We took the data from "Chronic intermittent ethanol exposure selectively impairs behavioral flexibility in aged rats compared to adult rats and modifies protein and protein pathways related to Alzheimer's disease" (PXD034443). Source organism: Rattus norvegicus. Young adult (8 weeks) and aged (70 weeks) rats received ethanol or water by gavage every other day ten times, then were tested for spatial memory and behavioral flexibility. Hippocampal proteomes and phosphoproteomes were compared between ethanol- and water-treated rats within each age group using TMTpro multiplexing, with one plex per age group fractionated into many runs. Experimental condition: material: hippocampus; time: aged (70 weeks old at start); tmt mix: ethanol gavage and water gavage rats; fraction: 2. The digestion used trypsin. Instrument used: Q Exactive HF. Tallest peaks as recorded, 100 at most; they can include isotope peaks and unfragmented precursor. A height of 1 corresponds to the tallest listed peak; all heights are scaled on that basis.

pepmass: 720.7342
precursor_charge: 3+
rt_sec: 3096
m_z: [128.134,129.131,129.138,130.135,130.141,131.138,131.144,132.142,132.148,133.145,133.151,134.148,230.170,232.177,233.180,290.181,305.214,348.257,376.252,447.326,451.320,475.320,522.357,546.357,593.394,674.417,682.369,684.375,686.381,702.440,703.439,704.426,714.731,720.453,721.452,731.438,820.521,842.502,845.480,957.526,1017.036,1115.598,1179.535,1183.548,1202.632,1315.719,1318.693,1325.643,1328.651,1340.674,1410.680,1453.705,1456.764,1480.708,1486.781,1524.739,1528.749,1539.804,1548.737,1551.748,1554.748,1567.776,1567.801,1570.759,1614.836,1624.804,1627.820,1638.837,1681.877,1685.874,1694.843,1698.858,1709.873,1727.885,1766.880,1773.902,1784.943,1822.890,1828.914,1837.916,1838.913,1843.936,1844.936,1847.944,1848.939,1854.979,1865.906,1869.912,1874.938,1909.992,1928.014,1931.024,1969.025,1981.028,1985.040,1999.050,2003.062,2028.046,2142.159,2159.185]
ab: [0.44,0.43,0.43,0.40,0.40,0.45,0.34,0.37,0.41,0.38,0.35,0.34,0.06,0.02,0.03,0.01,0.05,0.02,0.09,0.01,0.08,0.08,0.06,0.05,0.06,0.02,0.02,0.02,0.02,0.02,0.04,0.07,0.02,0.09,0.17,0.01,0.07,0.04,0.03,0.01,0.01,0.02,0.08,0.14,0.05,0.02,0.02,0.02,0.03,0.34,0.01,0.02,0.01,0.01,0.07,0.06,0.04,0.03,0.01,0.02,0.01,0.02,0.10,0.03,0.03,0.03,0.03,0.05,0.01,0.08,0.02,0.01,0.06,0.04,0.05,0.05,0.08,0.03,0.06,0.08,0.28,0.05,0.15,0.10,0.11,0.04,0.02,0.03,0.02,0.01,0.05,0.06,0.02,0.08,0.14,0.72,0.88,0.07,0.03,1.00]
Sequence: (tmtpro)-AVAQGNLSSADVQAAK(tmtpro) + a sodium ion in place of a proton (+21.982 Da) (site open)
Probability: 0.90
Protein: Cytochrome b-c1 complex subunit 2, mitochondrial (Uqcrc2, P32551) | Position in protein: 359-374
Annotation:
128.134  reporter
129.131  reporter
129.138  reporter
130.135  reporter
130.141  reporter
131.138  reporter
131.144  reporter
132.142  reporter
132.148  reporter
133.145  reporter
133.151  reporter
134.148  reporter
305.214  cleaved tag
348.257  a1
376.252  b1
447.326  a2
451.320  y1
475.320  b2
522.357  y2
546.357  b3
593.394  y3
674.417  b4
703.439  y4-H2O
704.426  y4-NH3
714.731  precursor-H2O^3
731.438  b5
820.521  y5
845.480  b6
957.526  y6
1115.598  y8
1202.632  y9
1315.719  y10
1340.674  b11
1486.781  y12
1539.804  a13
1567.801  b13
1614.836  y13
1638.837  b14
1681.877  a15
1685.874  y14
1709.873  b15
1784.943  y15